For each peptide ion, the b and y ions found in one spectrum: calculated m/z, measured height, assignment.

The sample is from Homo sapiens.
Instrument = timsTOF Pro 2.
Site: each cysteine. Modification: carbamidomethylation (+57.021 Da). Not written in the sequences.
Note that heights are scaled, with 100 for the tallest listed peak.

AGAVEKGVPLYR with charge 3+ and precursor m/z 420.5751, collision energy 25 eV
200.103; 21 "b3"
274.663; 41 "y4^2+"
338.182; 42 "y2"
416.756; 29 "y7^2+"
428.214; 21 "b5"
451.266; 35 "y3"
481.277; 24 "y8^2+"
530.811; 50 "y9^2+"
543.303; 20 "b11^2+"
548.319; 96 "y4"
556.309; 21 "b6"
566.330; 73 "y10^2+"
594.840; 100 "y11^2+"
613.330; 57 "b7"
647.388; 15 "y5"
704.409; 96 "y6"
712.399; 72 "b8"
809.452; 4 "b9"
832.504; 47 "y7"
961.547; 22 "y8"
1060.615; 19 "y9"

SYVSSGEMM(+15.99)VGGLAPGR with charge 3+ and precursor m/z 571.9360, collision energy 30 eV
251.103; 16 "b2"
329.193; 40 "y3"
350.171; 16 "b3"
400.230; 34 "y4"
437.203; 20 "b4"
502.754; 33 "y10^2+"
513.314; 13 "y5"
524.235; 14 "b5"
570.336; 76 "y6"
627.357; 100 "y7"
639.302; 21 "y13^2+"
682.818; 19 "y14^2+"
710.299; 25 "b7"
726.426; 30 "y8"
732.353; 14 "y15^2+"
813.884; 13 "y16^2+"
841.340; 8 "b8"
873.461; 12 "y9"
988.375; 13 "b9"
1004.502; 13 "y10"
1087.443; 15 "b10"
1133.544; 9 "y11"
1190.566; 5 "y12"

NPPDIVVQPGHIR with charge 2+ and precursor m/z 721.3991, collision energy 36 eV
288.203; 6 "y2"
424.183; 23 "b4"
537.267; 38 "b5"
579.336; 100 "y5"
636.335; 24 "b6"
707.395; 74 "y6"
735.404; 21 "b7"
806.463; 61 "y7"
863.462; 39 "b8"
905.532; 42 "y8"
1017.536; 33 "b10"
1018.616; 6 "y9"
1133.643; 41 "y10"
1230.695; 47 "y11"
1267.679; 6 "b12"

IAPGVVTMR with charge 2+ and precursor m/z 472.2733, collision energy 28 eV
339.203; 57 "b4"
407.207; 35 "y3"
506.276; 18 "y4"
605.344; 65 "y5"
662.365; 43 "y6"
759.418; 100 "y7"
830.455; 35 "y8"

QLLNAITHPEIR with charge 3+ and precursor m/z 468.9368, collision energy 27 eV
242.150; 17 "b2"
288.203; 18 "y2"
326.182; 18 "y5^2+"
376.706; 15 "y6^2+"
417.246; 11 "y3"
433.248; 19 "y7^2+"
468.767; 34 "y8^2+"
469.277; 21 "b4"
514.298; 100 "y4"
525.788; 32 "y9^2+"
540.314; 10 "b5"
582.330; 36 "y10^2+"
651.357; 44 "y5"
752.405; 30 "y6"
865.489; 12 "y7"
936.526; 14 "y8"
1050.569; 8 "y9"

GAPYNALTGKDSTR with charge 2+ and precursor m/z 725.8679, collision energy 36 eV
363.199; 66 "y3"
389.182; 77 "b4"
478.226; 29 "y4"
503.225; 40 "b5"
574.262; 79 "b6"
606.321; 100 "y5"
663.342; 73 "y6"
687.346; 75 "b7"
764.390; 88 "y7"
788.394; 35 "b8"
845.415; 62 "b9"
877.474; 65 "y8"
948.511; 64 "y9"
1062.554; 29 "y10"
1088.537; 74 "b11"
1225.617; 77 "y11"
1276.617; 15 "b13"
1322.670; 49 "y12"

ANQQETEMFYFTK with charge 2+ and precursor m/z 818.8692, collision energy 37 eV
248.160; 44 "y2"
314.146; 50 "b3"
395.229; 73 "y3"
442.204; 45 "b4"
558.292; 62 "y4"
571.247; 100 "b5"
672.295; 20 "b6"
705.361; 85 "y5"
801.337; 72 "b7"
836.401; 97 "y6"
932.378; 25 "b8"
965.444; 22 "y7"
1066.491; 28 "y8"
1079.446; 48 "b9"
1195.534; 60 "y9"
1242.510; 19 "b10"
1323.593; 52 "y10"
1451.651; 15 "y11"

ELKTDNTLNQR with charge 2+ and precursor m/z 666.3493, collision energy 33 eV
371.229; 30 "b3"
417.220; 31 "y3"
472.277; 29 "b4"
530.305; 23 "y4"
587.304; 32 "b5"
631.352; 48 "y5"
701.346; 38 "b6"
745.395; 100 "y6"
802.394; 23 "b7"
860.422; 75 "y7"
915.478; 31 "b8"
961.470; 87 "y8"
1089.565; 52 "y9"
1202.649; 18 "y10"

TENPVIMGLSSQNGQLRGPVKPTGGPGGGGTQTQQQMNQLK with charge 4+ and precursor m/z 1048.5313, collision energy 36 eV
260.197; 59 "y2"
345.140; 100 "b3"
502.298; 53 "y4"
623.814; 30 "y10^2+"
654.346; 49 "b6"
761.397; 61 "y6"
785.386; 66 "b7"
842.408; 21 "b8"
889.456; 36 "y7"
955.492; 21 "b9"
1042.524; 33 "b10"

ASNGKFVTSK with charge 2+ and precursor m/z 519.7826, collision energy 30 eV
330.141; 46 "b4"
335.193; 10 "y3"
434.261; 10 "y4"
458.236; 43 "b5"
581.329; 100 "y5"
605.304; 58 "b6"
704.373; 61 "b7"
709.424; 59 "y6"
766.446; 24 "y7"
805.420; 39 "b8"
880.489; 47 "y8"
892.452; 65 "b9"
967.521; 31 "y9"

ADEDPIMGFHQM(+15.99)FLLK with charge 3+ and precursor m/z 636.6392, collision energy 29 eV
316.114; 11 "b3"
431.141; 36 "b4"
528.194; 7 "b5"
540.289; 25 "y8^2+"
568.800; 25 "y9^2+"
634.320; 40 "y10^2+"
641.278; 14 "b6"
690.862; 21 "y11^2+"
694.784; 11 "b12^2+"
739.388; 100 "y12^2+"
795.443; 9 "y6"
796.902; 71 "y13^2+"
829.340; 29 "b8"
861.423; 53 "y14^2+"
918.937; 46 "y15^2+"
932.502; 11 "y7"
1136.592; 33 "y9"
1267.633; 18 "y10"

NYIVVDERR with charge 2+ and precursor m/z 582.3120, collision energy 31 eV
278.114; 24 "b2"
331.220; 41 "y2"
391.198; 100 "b3"
460.263; 87 "y3"
490.266; 52 "b4"
575.290; 77 "y4"
589.334; 19 "b5"
674.358; 100 "y5"
704.361; 39 "b6"
773.426; 53 "y6"
833.404; 65 "b7"
886.510; 38 "y7"
989.505; 36 "b8"

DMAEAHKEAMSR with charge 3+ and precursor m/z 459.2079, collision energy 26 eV
247.075; 10 "b2"
262.151; 7 "y2"
318.112; 7 "b3"
361.187; 7 "y6^2+"
393.191; 9 "y3"
429.716; 7 "y7^2+"
447.154; 6 "b4"
456.698; 7 "b8^2+"
464.229; 15 "y4"
465.235; 11 "y8^2+"
529.756; 25 "y9^2+"
565.275; 100 "y10^2+"
593.271; 9 "y5"
630.795; 6 "y11^2+"
721.366; 24 "y6"
783.345; 4 "b7"
858.425; 2 "y7"
929.462; 5 "y8"
1058.505; 2 "y9"